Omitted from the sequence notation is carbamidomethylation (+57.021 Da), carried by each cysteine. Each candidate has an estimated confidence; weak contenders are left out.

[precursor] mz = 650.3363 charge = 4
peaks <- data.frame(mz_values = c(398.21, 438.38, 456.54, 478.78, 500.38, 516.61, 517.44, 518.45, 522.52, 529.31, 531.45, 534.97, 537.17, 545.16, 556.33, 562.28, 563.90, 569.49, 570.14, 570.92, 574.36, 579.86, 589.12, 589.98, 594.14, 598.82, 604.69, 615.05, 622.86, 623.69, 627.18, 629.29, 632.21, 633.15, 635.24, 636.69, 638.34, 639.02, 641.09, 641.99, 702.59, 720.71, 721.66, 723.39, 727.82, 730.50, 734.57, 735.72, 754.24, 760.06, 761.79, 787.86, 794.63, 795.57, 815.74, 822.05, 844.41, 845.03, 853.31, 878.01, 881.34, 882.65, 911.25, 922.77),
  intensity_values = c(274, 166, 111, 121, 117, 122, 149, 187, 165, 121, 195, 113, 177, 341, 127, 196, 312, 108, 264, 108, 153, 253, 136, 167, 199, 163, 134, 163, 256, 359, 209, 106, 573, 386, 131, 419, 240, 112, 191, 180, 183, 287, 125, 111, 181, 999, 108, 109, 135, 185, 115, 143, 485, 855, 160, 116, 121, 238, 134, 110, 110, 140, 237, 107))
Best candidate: VVHEEFGIVEGLMTTVHATTATQK (90%)
PTMs: none; Calculated monoisotopic mass: 2597.3159 Da; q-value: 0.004; Taxon: Oryza sativa; Measured neutral mass: 2597.316 Da; Residues whose order the peaks leave open: V1-E5, F6-I8, G11-M13, V16-K24
Marked peaks: 594.14 = b5; 720.71 = b13^2+; 730.50 = y14^2+; 794.63 = y15^2+; 822.05 = b15^2+; 844.41 = y16^2+; 911.25 = b8

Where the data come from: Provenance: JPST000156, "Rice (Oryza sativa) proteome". Derived from Oryza sativa. Shotgun proteogenomics of undifferentiated cultured rice cells to build a proteome database that maps peptides to the rice genome and finds novel gene features. Tryptic digests were analysed unfractionated or after strong cation exchange or isoelectric focusing fractionation. The protein sample was treated with trypsin for digestion. Instrument of acquisition: LTQ Orbitrap. Expect fragment mass errors of up to 0.5 m/z.